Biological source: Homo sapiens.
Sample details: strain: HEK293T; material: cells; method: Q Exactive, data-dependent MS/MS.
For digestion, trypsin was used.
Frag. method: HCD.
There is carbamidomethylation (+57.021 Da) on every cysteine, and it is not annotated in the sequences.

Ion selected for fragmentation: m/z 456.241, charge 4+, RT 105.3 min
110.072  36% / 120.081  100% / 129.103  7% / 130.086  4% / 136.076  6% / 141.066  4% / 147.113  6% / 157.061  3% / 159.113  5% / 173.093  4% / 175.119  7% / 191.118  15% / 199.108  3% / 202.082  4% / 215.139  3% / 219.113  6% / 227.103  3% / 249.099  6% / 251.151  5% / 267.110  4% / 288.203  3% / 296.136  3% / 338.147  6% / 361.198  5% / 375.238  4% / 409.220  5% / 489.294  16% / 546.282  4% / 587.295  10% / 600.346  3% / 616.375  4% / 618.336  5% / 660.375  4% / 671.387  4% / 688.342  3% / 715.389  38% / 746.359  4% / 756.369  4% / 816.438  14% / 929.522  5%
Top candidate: FAEHLSAHITPEWRK (prob. 99%)
Protein's organism: Homo sapiens; Precursor neutral mass: 1820.935 Da; Order not fixed by the main ion series: F1-A2, E3-A7, W13-R14
Peak identities: {"H immonium": 110.07, "F immonium": 120.08, "y1-H2O+": 129.10, "y1-NH3+": 130.09, "y1+": 147.11, "a2+": 191.12, "internal-TP": 199.11, "internal-IT": 215.14, "b2+": 219.11, "internal-PE": 227.10, "internal-EH-H2O": 249.10, "internal-HL": 251.15, "internal-EH": 267.11, "internal-SAH": 296.14, "internal-AEH": 338.15, "internal-HLSA": 409.22, "y3+": 489.29, "y4+": 618.34, "y5+": 715.39, "b7+": 756.37, "y6+": 816.44, "y7+": 929.52}